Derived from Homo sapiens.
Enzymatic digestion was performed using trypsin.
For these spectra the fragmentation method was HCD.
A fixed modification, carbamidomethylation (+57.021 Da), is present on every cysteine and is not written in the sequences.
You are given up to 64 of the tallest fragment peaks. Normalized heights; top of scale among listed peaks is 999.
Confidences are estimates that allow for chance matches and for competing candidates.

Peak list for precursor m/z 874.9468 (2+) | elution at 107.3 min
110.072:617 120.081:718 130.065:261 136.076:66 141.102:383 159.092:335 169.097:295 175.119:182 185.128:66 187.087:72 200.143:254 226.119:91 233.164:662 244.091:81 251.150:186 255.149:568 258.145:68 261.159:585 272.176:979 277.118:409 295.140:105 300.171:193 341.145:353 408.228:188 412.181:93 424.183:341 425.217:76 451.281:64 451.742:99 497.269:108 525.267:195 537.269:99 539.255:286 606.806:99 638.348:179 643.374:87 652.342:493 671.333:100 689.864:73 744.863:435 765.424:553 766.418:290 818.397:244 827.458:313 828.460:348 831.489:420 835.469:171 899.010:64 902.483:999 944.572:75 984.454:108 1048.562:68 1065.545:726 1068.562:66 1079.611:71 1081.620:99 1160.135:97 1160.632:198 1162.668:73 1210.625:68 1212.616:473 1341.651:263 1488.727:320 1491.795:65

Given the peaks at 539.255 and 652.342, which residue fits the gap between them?
It works out to 113.087, which fits leucine or isoleucine (L/I) (residue mass 113.084).

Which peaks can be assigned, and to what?
175.12 = y1 +R | 425.22 = y3 +YS | 539.26 = y4 +N | 652.34 = y5 +L | 765.42 = y6 +L | 902.48 = y7 +H | 451.74 = y7++ | 1065.55 = y8 +Y | 1212.62 = y9 +F | 606.81 = y9++ | 1341.65 = y10 +E | 671.33 = y10++ | 1488.73 = y11 +F | 744.86 = y11++ | 818.40 = y12++ +F | 261.16 = b2 +LF | 408.23 = b3 +F | 537.27 = b4 +E | 984.45 = b7 +FYH | 1210.63 = b9 +LL | 233.16 = a2 | 251.15 = internal HL | 277.12 = internal FE | 424.18 = internal FFE | 110.07 = immonium H | 120.08 = immonium F | 136.08 = immonium Y

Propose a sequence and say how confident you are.
LFFEFYHLLNYSR (confidence 0.99)

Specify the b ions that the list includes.
b2, b3, b4, b7 and b9.